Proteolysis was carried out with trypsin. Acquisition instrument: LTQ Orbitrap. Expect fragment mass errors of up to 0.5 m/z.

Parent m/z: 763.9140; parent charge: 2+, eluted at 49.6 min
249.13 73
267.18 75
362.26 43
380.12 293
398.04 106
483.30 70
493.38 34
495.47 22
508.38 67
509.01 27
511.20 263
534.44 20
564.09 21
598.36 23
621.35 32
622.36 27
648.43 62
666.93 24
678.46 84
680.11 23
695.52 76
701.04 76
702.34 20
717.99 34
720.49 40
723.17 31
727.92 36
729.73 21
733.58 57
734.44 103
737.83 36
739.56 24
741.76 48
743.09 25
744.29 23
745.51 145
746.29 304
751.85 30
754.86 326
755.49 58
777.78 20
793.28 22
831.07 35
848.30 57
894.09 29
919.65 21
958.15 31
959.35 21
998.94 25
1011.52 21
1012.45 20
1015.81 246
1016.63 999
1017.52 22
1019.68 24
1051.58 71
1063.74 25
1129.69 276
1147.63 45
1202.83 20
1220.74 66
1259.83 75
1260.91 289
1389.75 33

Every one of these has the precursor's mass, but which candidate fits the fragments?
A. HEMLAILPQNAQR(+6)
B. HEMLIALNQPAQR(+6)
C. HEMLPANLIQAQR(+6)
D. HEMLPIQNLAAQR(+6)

Answer C: HEMLPANLIQAQR(+6). Matching the b and y ions to the spectrum gives 12 for A, 11 for B, 18 for C and 14 for D.

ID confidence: very high, 99%
Fragment ions:
y4	508.38
y5	621.35
y6	734.44
y8	919.65
y9	1016.63
y10	1129.69
y11	1260.91
y12	1389.75
y12^2	695.52
b2	267.18
b3	398.04
b4	511.20
b7	793.28
b9	1019.68
b10	1147.63
y3-H2O	362.26
b2-H2O	249.13
b4-H2O	493.38
a4	483.30
y3 or b3-H2O	380.12
parent-H2O^2	754.86
y9 M+1	1017.52